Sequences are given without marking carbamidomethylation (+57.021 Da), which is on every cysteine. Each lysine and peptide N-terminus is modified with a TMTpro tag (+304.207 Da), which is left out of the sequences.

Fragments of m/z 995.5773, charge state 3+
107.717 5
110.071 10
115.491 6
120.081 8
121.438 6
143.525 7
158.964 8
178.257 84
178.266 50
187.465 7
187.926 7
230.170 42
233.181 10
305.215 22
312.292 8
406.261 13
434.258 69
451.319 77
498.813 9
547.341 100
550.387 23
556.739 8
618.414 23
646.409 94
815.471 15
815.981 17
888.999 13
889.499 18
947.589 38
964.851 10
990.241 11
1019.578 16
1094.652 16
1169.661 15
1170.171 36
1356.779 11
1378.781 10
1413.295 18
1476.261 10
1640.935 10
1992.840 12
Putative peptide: ELVPIAAQ(deam)LDREHLFPTAQVK, probability 85%
Modified residues: deamidation on Q8; Chemical formula: C124[13C]14H224N30[15N]4O38; Monoisotopic mass: 2983.6992 Da; Share of listed intensity explained: 60%; Source protein: Short-chain specific acyl-CoA dehydrogenase, mitochondrial (Acads, Q07417); Protein's organism: Mus musculus; Measured neutral mass: 2983.710 Da
Interpreted peaks: 451.319 [y1], 550.387 [y2], 947.589 [y6], 1094.652 [y7], 815.471 [y11^2], 1170.171 [y18^2], 434.258 [b1], 547.341 [b2], 646.409 [b3], 1640.935 [b12], 889.499 [b13^2], 1019.578 [b15^2], 406.261 [a1], 618.414 [a3], 110.071 [immonium H], 120.081 [immonium F], 305.215 [whole tag]

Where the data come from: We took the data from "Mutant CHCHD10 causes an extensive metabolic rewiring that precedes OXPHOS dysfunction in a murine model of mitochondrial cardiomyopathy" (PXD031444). The biological source of the sample is Mus musculus. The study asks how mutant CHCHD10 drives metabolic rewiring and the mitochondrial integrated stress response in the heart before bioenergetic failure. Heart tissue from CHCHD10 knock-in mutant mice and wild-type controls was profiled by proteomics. Sample details: material: heart. The enzyme used for digestion was trypsin. The peptide ions were fragmented by HCD; the mass spectrometer was Orbitrap Fusion Lumos.